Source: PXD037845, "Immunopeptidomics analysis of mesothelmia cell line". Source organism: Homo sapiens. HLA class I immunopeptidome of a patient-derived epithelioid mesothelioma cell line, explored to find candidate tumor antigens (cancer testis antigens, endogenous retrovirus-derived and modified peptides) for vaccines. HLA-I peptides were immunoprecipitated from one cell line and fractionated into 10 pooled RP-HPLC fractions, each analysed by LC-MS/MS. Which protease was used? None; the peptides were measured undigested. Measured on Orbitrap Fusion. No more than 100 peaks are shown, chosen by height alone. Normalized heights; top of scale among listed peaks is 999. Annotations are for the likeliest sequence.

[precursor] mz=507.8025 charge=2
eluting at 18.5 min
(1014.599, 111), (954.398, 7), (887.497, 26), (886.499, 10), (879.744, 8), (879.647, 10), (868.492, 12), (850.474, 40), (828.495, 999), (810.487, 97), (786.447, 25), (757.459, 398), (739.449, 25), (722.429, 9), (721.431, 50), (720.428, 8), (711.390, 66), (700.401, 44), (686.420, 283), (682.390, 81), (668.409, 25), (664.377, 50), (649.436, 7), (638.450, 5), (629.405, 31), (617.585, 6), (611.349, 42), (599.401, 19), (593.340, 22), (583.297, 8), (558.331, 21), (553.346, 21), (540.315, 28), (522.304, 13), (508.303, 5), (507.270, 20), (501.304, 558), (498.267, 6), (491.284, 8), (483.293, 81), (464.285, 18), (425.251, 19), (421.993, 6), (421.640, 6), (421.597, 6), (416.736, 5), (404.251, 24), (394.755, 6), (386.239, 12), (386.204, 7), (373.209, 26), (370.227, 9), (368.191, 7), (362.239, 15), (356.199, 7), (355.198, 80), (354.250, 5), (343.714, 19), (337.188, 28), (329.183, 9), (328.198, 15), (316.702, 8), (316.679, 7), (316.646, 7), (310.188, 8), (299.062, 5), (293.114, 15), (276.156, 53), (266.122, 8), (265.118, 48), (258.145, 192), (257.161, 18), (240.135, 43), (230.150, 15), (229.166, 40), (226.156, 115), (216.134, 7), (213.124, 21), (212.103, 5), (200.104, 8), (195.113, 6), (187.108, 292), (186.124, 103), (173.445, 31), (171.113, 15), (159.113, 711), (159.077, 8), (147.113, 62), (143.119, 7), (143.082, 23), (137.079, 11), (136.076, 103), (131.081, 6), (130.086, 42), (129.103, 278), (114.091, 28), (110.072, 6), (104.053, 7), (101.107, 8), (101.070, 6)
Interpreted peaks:
- y1+, 147.113
- y2+, 276.156
- y3+, 404.251
- y4+, 501.304
- y5+, 629.405
- y6+, 686.420
- y6++, 343.714
- y7+, 757.459
- y8+, 828.495
- y9++, 464.285
- b2+, 187.108
- b3+, 258.145
- b4+, 329.183
- b5+, 386.204
- b7+, 611.349
- b8+, 739.449
- b8++, 370.227
- b9+, 868.492
- y1-H2O+, 129.103
- y1-NH3+, 130.086
- y3-H2O+, 386.239
- y4-H2O+, 483.293
- y6-H2O+, 668.409
- y8-H2O+, 810.487
- b3-H2O+, 240.135
- b5-H2O+, 368.191
- b7-H2O+, 593.340
- b8-H2O+, 721.431
- b9-H2O+, 850.474
- a2+, 159.113
- a3+, 230.150
- p+, 1014.599
- int. AA, 143.082
- int. VA-CO, 143.119
- int. VA, 171.113
- int. GK, 186.124
- int. AAG, 200.104
- int. KP, 226.156
- int. AGK, 257.161
- int. AAGK, 328.198
- int. PKE-H2O, 337.188
- int. KPK, 354.250
- int. PKE, 355.198
- Imm-K, 101.107
- int. PKE M+1, 356.199
- b8-H2O+ M+1, 722.429
Proposed sequence: SVAAGKPKEK - secure, 99%
Molecular formula: C44H79N13O14 | Precursor error: +3.4 ppm | Backbone bonds with an ion: 9 of 9 | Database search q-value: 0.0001 | From protein: Microtubule-associated protein 1B (MAP1B, P46821) | Organism: Homo sapiens | Neutral mass: 1013.590 Da